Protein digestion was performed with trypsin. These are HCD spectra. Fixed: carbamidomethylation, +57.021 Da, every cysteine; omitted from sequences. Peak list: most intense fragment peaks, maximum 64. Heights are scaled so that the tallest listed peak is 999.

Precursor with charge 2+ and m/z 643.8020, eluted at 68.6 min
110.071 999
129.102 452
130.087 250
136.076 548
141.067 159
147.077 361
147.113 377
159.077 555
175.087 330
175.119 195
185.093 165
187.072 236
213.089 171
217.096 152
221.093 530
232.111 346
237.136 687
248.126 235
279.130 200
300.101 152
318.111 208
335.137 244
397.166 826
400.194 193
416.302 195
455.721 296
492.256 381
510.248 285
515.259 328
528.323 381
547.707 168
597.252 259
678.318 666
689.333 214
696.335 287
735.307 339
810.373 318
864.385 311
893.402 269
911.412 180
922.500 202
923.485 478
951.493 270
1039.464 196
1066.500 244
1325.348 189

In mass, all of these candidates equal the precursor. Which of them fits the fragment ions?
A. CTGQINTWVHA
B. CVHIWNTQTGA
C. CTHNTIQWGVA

B, sequence CVHIWNTQTGA. The matched b and y ions number 0 for A, 8 for B and 0 for C.

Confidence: 0.99
Labelled peaks: 110.071: imm. H, 147.077: y2+, 232.111: a2+, 248.126: y3+, 397.166: b3+, 510.248: b4+, 515.259: internal IWNT, 678.318: b5-H2O+, 696.335: b5+, 810.373: b6+, 893.402: b7-H2O+, 911.412: b7+, 1039.464: b8+